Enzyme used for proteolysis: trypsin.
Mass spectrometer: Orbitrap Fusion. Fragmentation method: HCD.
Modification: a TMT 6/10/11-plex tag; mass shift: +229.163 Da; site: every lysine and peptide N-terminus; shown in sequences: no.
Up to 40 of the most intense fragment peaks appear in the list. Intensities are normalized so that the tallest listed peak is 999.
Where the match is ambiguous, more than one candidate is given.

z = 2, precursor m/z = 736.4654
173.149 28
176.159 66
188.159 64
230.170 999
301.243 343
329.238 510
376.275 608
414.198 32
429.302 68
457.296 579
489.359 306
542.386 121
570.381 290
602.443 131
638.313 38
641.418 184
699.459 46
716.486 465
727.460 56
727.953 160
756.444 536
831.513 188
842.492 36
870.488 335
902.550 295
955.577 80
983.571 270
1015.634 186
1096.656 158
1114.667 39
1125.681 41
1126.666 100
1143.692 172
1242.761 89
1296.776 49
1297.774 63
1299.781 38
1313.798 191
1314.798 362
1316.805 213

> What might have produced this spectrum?
VQLADNLLK [firm]

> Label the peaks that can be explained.
ion	m/z
whole tag	230.170
a1	301.243
b1	329.238
y1	376.275
internal LADN	414.198
a2	429.302
b2	457.296
y2	489.359
a3	542.386
b3	570.381
y3	602.443
b4	641.418
y4-NH3	699.459
y4	716.486
precursor-H2O^2	727.460
precursor-NH3^2	727.953
b5	756.444
y5	831.513
a6	842.492
b6	870.488
y6	902.550
a7	955.577
b7	983.571
y7	1015.634
b8	1096.656
y8-H2O	1125.681
y8-NH3	1126.666
y8	1143.692

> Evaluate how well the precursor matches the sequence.
The theoretical value, m/z 736.4661, yields a relative error of -0.9 ppm.

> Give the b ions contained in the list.
b1, b2, b3, b4, b5, b6, b7 and b8.